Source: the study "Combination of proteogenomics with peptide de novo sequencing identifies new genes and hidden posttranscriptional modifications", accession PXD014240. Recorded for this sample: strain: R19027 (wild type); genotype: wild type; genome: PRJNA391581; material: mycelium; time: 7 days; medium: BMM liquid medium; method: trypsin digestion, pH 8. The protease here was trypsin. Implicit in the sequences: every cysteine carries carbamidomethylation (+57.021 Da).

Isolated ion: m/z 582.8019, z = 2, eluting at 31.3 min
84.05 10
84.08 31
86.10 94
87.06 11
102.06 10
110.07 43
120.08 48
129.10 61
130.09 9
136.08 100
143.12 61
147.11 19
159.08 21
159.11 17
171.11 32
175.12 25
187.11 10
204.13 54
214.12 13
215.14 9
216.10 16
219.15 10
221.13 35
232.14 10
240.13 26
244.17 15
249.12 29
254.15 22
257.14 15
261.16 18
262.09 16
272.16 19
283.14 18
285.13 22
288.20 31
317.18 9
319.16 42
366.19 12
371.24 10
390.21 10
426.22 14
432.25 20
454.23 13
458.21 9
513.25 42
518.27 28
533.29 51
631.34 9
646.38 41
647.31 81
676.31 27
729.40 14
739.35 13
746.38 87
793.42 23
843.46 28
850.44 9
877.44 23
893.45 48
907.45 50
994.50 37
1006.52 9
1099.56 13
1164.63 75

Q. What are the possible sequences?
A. ASVNM[Oxidation]LTIDGK
Reliability: confident

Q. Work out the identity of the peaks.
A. {"147.11": "y1+", "204.13": "y2+", "319.16": "y3+", "432.25": "y4+", "533.29": "y5+", "646.38": "y6+", "793.42": "y7+", "907.45": "y8+", "454.23": "y8++", "1006.52": "y9+", "159.08": "b2+", "129.10": "y1-H2O+", "130.09": "y1-NH3+", "187.11": "y2-NH3+", "843.46": "y8-CH4SO+", "240.13": "b3-H2O+", "84.08": "immonium K-NH3", "86.10": "immonium L/I", "87.06": "immonium N"}

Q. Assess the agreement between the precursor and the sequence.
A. From the calculated m/z, 582.8001, an error of +3.1 ppm follows.

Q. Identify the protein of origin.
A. Rhamnogalacturonase A/B/Epimerase-like pectate lyase domain-containing protein (SMACR_09511, A0A8S8ZC93), residues 921 to 931.